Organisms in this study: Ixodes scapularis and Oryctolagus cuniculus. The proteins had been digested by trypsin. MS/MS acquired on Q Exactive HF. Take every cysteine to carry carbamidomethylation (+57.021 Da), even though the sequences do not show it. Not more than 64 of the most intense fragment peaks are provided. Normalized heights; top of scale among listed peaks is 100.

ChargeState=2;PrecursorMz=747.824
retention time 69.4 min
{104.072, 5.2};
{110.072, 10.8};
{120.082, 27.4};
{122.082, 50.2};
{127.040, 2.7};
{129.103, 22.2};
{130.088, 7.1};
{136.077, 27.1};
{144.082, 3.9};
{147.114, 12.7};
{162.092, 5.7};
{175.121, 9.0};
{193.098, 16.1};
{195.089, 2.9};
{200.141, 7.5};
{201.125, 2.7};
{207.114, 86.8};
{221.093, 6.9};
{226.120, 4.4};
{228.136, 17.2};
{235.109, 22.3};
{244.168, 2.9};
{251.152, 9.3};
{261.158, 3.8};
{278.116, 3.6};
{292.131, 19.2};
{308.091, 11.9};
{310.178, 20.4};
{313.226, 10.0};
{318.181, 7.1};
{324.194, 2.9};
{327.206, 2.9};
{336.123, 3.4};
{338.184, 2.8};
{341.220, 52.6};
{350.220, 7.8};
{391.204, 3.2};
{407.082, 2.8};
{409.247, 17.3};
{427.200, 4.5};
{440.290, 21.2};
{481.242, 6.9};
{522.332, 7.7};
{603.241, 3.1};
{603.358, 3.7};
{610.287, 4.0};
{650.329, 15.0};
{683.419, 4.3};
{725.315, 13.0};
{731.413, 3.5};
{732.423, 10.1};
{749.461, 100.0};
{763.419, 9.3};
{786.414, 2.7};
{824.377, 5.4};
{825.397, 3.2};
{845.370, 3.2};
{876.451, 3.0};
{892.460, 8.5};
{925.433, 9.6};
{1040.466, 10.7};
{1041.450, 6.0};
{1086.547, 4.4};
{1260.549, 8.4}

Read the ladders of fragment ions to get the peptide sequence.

Taking the precursor at m/z 747.824 with its charge of 2+, we get a neutral mass of 1493.633 Da.

y-ion series, C-terminus onward, starting at 19.018 (water plus a proton):
y1 147.114: +128.096 = K
y2 261.158: +114.044 = N
y3 318.181: +57.023 = G
y4 481.242: +163.061 = Y
y5 610.287: +129.045 = E
y6 725.315: +115.028 = D
y7 824.377: +99.062 = V
y8 925.433: +101.056 = T
y9 1040.466: +115.033 = D
y11 1260.549: +220.083 = perhaps G + Y (order unknown)
Step from the final y ion to the whole peptide (MH+): 234.09 = perhaps A + Y, or F + S, or H + P (order unknown)

From the N-terminus, the b series, with one proton (1.007) as its origin:
b2 235.109: +234.102 = perhaps A + Y, or F + S, or H + P (order unknown)
b3 292.131: +57.022 = G

Across the two ladders, b 292.131 to the complement of y 1040.466: 163.05 = Y

Result: [gap 234.102]GYDTVDEYGNK, incomplete where a mass is shown.

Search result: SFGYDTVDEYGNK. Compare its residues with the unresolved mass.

SF weighs 234.100, for the gap of 234.102.
Total: 1493.631 Da calculated, 1493.633 Da from the precursor.

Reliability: fairly confident
Ions assigned:
a2 207.114
imm(F) 120.082
imm(Y) 136.077
b2 235.109
y1-H2O 129.103
b3 292.131
y6 725.315
y1 147.114
y9 1040.466
y8 925.433
y11 1260.549
y3 318.181
y1-NH3 130.088
y4 481.242
y7 824.377
y5 610.287
y2 261.158
internal GYD 336.123